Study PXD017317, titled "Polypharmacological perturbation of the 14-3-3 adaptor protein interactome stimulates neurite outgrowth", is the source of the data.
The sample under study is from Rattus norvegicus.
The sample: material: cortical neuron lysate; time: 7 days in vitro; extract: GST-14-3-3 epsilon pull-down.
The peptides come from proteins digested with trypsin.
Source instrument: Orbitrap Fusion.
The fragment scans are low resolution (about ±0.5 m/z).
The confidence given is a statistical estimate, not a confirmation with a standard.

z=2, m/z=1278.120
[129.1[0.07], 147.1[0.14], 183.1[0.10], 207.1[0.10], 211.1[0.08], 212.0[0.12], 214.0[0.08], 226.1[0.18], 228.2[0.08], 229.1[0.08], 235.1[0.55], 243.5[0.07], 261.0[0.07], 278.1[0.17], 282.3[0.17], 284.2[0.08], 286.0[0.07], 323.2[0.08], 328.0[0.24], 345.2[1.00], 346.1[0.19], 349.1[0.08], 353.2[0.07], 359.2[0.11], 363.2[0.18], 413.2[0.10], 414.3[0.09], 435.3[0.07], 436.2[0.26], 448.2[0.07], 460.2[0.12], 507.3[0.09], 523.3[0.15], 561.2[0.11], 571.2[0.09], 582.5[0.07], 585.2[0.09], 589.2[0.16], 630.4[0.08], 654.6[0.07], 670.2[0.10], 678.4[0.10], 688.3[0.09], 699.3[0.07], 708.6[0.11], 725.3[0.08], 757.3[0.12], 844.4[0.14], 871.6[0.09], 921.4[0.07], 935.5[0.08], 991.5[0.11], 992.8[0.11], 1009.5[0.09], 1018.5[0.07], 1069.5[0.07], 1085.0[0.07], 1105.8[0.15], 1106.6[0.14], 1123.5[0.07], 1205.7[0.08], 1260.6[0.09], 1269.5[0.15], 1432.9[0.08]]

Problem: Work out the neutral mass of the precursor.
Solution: 2554.225 Da, found by subtracting 1.00728 from the m/z and multiplying the difference by 2.

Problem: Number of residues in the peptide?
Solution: Residues: 25.

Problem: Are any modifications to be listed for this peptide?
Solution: No, nothing to report.

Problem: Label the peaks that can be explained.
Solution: b3-H2O at 345.2; b2 at 235.1; y4 at 436.2; b3 at 363.2; y2 at 278.1; y5 at 523.3; y1 at 147.1; y8 at 844.4; b4 at 460.2; y7 at 757.3; y9 at 991.5; a2 at 207.1; b13-NH3 or y12-H2O at 1260.6; y3 at 349.1; y14 at 1432.9; y1-H2O at 129.1; b11 at 1123.5; y2-NH3 at 261.0; b10-H2O at 1018.5

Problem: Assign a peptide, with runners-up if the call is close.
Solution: HPQPLAASFSSPGSSLFSSFSSAMK (confidence 0.99)

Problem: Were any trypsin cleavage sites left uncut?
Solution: There are none.

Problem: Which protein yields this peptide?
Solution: Synapsin-3 (Syn3, O70441), residues 44 to 68.

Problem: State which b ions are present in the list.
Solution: b2, b3, b4 and b11.